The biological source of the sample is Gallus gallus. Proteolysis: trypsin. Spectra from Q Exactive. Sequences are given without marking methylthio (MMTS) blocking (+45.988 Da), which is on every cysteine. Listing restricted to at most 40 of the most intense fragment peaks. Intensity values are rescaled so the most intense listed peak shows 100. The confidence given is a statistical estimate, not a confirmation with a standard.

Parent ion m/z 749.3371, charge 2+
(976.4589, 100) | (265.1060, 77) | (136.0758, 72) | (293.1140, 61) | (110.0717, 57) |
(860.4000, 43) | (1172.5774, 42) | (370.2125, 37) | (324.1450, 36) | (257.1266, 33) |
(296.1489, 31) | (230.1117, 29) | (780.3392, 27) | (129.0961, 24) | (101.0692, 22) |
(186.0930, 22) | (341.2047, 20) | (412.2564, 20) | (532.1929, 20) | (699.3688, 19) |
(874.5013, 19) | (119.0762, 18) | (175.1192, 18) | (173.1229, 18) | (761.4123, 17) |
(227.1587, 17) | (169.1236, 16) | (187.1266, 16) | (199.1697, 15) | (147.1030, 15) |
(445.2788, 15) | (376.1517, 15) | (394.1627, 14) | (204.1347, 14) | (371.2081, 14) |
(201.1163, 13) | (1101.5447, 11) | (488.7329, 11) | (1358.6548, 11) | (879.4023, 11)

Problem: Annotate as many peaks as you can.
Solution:
204.1347: y2
445.2788: y4
780.3392: y7
879.4023: y8
976.4589: y9
488.7329: y9++
293.1140: b2
394.1627: b3
376.1517: b3-H2O
532.1929: internal PVCAD
136.0758: imm Y

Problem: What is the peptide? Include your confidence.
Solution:
1. YETQPVCADLQGK (confidence 0.99)

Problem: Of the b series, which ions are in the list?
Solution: b2 and b3.

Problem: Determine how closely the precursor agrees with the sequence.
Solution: Compared with the calculated m/z (749.3393), the error amounts to -2.9 ppm.